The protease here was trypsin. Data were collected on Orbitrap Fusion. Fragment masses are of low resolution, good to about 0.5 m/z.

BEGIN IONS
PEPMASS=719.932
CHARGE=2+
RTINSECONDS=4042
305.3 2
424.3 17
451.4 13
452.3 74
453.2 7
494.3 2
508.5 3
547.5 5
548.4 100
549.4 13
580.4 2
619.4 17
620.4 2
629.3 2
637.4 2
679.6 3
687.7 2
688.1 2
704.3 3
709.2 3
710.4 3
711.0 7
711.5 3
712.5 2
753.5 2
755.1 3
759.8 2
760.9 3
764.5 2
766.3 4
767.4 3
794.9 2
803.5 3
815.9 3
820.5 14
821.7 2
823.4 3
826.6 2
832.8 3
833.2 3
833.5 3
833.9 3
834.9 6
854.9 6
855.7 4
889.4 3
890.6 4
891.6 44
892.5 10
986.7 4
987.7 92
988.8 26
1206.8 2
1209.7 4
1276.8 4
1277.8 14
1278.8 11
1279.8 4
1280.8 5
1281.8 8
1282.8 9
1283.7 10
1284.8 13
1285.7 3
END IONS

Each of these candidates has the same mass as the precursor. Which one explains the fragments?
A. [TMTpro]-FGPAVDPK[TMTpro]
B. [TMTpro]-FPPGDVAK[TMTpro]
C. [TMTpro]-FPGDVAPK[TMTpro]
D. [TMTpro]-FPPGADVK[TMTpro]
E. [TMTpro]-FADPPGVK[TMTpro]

The peptide is [TMTpro]-FPGDVAPK[TMTpro] (C). b and y ions matched: 8 for A, 7 for B, 10 for C, 8 for D and 8 for E.

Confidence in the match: near certain, 99%
Explained peaks: 451.4 (y1+); 548.4 (y2+); 619.4 (y3+); 833.5 (y5+); 890.6 (y6+); 987.7 (y7+); 452.3 (b1+); 549.4 (b2+); 820.5 (b5+); 891.6 (b6+); 424.3 (a1+); 711.0 (precursor-H2O++); 453.2 (b1+ M+1); 620.4 (y3+ M+1); 892.5 (b6+ M+1); 988.8 (y7+ M+1)